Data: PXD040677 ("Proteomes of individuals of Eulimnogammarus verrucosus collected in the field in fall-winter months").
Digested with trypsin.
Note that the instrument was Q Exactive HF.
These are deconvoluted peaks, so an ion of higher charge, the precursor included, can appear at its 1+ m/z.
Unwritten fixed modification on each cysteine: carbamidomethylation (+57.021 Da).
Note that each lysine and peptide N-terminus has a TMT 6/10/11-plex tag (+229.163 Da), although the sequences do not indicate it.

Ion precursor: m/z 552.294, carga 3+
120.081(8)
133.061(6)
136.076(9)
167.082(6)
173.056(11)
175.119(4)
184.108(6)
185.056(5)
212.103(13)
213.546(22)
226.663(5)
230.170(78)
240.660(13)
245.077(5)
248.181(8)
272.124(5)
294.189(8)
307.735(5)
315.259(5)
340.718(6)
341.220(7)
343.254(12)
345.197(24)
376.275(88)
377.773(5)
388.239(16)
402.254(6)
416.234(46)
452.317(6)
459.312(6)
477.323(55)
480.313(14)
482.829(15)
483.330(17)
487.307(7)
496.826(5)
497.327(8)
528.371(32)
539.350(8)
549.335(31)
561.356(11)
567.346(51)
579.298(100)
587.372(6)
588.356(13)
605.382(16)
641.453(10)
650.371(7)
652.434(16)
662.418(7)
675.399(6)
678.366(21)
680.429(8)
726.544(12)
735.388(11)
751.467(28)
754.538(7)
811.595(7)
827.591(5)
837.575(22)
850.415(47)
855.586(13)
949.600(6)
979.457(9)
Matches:
1) DAYVGDEAQTK (confidence 99%)
PTMs: only the fixed ones
Chemical formula: C66[13C]8H117N15[15N]2O25
Theoretical neutral mass: 1653.8616 Da
Explained intensity: 54%
Cleavages seen: 10 of 10
Neutral mass: 1653.860 Da
Peak assignments: 376.275 (y1); 477.323 (y2); 605.382 (y3); 345.197 (b1); 416.234 (b2); 579.298 (b3); 678.366 (b4); 735.388 (b5); 850.415 (b6); 979.457 (b7); 459.312 (y2-H2O); 587.372 (y3-H2O); 588.356 (y3-NH3); 294.189 (y3-H2O++); 388.239 (a2); 650.371 (a4); 173.056 (int. GD); 245.077 (int. DE); 272.124 (int. VGD); 136.076 (immonium Y); 230.170 (intact tag)